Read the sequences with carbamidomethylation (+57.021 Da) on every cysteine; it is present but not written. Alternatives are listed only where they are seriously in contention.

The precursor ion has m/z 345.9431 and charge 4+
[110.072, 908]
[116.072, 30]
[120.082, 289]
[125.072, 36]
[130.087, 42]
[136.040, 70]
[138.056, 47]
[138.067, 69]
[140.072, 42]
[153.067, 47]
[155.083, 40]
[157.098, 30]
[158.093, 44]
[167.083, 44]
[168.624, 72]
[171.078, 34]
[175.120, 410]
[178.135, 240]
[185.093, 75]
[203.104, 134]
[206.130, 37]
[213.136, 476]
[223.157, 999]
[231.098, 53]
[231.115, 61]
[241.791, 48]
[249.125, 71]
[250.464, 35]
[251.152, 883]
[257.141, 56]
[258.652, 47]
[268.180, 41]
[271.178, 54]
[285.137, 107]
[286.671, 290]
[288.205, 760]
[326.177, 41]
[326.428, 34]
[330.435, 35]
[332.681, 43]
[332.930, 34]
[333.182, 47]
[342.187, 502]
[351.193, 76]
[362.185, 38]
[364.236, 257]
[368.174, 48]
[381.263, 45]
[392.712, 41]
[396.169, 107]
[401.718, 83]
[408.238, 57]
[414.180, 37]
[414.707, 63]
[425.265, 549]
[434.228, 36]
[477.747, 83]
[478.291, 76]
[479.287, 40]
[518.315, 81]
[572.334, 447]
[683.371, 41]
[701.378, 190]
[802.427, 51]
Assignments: 175.12 y1, 288.21 y2, 425.27 y3, 213.14 y3^2+, 572.33 y4, 286.67 y4^2+, 701.38 y5, 351.19 y5^2+, 802.43 y6, 401.72 y6^2+, 251.15 b2, 364.24 b3, 158.09 y1-17, 271.18 y2-17, 408.24 y3-17, 683.37 y5-18, 342.19 y5-18^2+, 392.71 y6-18^2+, 223.16 a2, 185.09 internal TT-18, 203.10 internal TT, 231.10 internal TE, 257.14 internal FH-28, 285.14 internal FH, 396.17 internal EFH-18, 414.18 internal EFH, 110.07 imm. H, 120.08 imm. F
Rank 1: HILNTTEFHLR (99%)
Modified residues: none
Elemental formula: C62H97N19O17
Precursor mass error: +8.9 ppm
Protein match: WD repeat-containing protein WRAP73 (WRAP73, Q9P2S5)
Organism: Homo sapiens
Order taken from the database: H1-I2, N4-T5

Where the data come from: The sample was obtained from Homo sapiens. Enzyme used for proteolysis: trypsin. Fragmentation technique: HCD.